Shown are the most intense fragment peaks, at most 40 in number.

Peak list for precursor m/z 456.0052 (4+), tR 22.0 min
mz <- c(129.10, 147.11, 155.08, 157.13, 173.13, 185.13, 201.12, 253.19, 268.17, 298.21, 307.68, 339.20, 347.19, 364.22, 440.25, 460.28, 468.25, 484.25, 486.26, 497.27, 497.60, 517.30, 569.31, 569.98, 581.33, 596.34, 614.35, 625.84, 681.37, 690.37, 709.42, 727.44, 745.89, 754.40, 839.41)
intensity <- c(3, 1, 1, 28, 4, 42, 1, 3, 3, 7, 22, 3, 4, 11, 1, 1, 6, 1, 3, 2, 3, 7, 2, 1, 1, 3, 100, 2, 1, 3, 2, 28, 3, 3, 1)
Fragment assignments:
* 173.13 = a2
* 201.12 = b2
* 484.25 = y8^2
* 569.31 = y10^2
* 569.98 = y15^3
* 625.84 = y11^2
* 681.37 = y12-H2O^2
* 690.37 = y12^2
* 745.89 = y13-NH3^2
* 754.40 = y13^2
* 839.41 = y7
Matches:
- LSLQELGLKNKDSYGR (prob. 90%)
Theoretical neutral mass: 1819.9792 Da
Mass error: +6.8 ppm
Share of listed intensity explained: 7%
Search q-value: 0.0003
Organism: Acididesulfobacillus acetoxydans
Looks chimeric with: ALLPGIAEK, charge 2, m/z 456.28; its peaks: y1 147.11, b2 185.13, b3 298.21, y3 347.19, y4 460.28, y5 517.30, y6 614.35, y7 727.44

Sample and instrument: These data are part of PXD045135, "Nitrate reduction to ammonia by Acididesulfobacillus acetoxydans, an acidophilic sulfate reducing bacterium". The biological source of the sample is Acididesulfobacillus acetoxydans. Enzyme: trypsin. Setup: Orbitrap Exploris 480, HCD.